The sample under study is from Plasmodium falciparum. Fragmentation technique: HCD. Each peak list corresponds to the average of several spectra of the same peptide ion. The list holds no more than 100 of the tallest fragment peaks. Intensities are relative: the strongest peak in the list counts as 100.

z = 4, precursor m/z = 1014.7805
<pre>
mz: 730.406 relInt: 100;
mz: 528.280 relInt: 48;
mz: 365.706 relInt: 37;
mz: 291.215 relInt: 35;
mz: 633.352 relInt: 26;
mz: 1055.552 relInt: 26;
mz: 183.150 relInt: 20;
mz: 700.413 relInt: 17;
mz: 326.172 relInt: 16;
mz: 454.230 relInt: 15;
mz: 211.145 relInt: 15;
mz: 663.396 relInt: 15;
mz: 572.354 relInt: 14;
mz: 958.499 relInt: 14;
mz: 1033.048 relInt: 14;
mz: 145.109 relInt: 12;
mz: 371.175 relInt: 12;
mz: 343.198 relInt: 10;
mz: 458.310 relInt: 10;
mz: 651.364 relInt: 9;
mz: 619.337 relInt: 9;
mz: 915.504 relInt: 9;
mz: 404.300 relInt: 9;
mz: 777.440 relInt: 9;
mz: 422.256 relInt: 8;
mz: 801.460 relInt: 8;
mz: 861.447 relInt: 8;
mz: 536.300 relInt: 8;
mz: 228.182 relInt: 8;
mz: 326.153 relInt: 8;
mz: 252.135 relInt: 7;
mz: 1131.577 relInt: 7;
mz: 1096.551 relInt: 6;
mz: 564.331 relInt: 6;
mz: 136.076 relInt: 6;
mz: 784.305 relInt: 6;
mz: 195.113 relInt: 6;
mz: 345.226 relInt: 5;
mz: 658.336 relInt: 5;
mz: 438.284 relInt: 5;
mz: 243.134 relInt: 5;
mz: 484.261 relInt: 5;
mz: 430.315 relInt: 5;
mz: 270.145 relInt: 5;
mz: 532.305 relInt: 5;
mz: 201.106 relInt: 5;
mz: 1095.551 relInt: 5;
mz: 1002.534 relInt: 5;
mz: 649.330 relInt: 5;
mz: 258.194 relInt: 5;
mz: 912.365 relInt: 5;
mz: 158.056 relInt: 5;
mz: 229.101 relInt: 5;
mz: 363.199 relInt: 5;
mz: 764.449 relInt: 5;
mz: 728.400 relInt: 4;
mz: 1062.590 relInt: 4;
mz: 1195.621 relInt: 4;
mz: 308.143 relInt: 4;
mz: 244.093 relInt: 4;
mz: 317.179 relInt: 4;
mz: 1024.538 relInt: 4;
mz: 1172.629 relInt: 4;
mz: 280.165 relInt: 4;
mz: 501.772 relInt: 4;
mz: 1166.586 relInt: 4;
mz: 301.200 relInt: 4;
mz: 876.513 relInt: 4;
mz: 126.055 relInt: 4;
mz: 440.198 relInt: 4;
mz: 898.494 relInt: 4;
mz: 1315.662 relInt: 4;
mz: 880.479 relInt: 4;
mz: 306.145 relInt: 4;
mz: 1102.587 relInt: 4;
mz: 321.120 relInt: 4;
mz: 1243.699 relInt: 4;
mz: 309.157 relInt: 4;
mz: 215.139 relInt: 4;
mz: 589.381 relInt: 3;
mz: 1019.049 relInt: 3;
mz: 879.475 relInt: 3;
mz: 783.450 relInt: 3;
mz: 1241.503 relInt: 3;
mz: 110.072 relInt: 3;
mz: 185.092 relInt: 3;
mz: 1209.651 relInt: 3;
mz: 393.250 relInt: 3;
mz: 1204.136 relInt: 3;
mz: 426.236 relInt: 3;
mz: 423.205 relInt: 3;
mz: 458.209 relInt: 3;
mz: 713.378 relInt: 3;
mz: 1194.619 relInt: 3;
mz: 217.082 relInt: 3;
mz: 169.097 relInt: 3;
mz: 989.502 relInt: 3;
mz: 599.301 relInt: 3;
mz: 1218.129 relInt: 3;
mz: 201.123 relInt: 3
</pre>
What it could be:
1. [+144.1021]-LSLNQTNSETTLSGAMK[+144.1021]PLC[+57.0215]IPLDQPPMPPNMK[+144.1021] (confidence 99%)
Mods: an iTRAQ 4-plex tag on the N-terminus, an iTRAQ 4-plex tag on K17, carbamidomethylation on C20 and an iTRAQ 4-plex tag on K33 | Theoretical neutral mass: 4055.0929 Da | Intensity explained: 69% | Bond coverage: 19 of 32 | From protein: Proline--tRNA ligase (proRS, Q8I5R7) | Species: Plasmodium falciparum
Peaks accounted for: intact tag at 145.109, PL-CO internal at 183.150, PP internal at 195.113, PM-CO internal at 201.106, SL internal at 201.123, PL internal at 211.145, TL internal at 215.139, SE internal at 217.082, PM internal at 229.101, DQ internal at 244.093, b1 at 258.194, y1 at 291.215, PPN internal at 309.157, y4(2+) at 317.179, PPM internal at 326.153, PLD internal at 326.172, b2 at 345.226, y5(2+) at 365.706, PLC[+57.0215] internal at 371.175, y2 at 422.256, PPMP internal at 423.205, a3 at 430.315, MPPN internal at 440.198, PLDQ internal at 454.230, b3 at 458.310, PLC[+57.0215]I internal at 484.261, y8(2+) at 528.280, GAMK[+144.1021] internal at 532.305, y3 at 536.300, b4 at 572.354, y4 at 633.352, b5 at 700.413, y5-NH3 at 713.378, y5 at 730.406, b6-H2O at 783.450, b6 at 801.460, y6 at 861.447, b7 at 915.504, y7 at 958.499, b8 at 1002.534, b17-NH3(2+) at 1024.538, b17(2+) at 1033.048, y8 at 1055.552, b9 at 1131.577, y9-NH3 at 1166.586, b20(2+) at 1218.129, b11-H2O at 1315.662